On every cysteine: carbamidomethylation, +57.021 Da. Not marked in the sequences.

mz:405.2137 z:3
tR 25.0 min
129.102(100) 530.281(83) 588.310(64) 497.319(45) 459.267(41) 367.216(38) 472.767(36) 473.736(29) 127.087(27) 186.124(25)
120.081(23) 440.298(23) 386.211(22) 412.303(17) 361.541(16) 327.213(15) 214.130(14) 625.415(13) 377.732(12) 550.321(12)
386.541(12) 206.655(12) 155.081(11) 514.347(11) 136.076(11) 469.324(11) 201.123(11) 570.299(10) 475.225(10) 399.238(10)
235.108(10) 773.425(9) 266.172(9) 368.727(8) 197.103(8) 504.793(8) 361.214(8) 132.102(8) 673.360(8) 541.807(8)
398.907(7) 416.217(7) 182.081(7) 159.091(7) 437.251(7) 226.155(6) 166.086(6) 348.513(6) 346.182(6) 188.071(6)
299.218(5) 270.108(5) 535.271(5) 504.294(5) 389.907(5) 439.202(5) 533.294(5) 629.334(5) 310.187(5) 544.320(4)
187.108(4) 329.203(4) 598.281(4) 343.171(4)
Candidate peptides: {"GPDAQVDRSRL": "near certain, 99%"}
Modified residues: none
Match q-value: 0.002
Stretches of unproven order: G1-P2, Q5-D7, R8-R10
Fragment ions: 530.281 y_9++ | 472.767 y_8++ | 127.087 a_2 | 155.081 b_2 | 570.299 y_10-NH3++ | 266.172 y_4++ | 132.102 y_1 | 437.251 y_7++ | 270.108 b_3 | 629.334 y_5-NH3

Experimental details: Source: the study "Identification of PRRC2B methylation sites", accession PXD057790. The analysed material came from Homo sapiens. The sample was digested using chymotrypsin. The mass spectrometer used was Q Exactive, with HCD as the fragmentation method.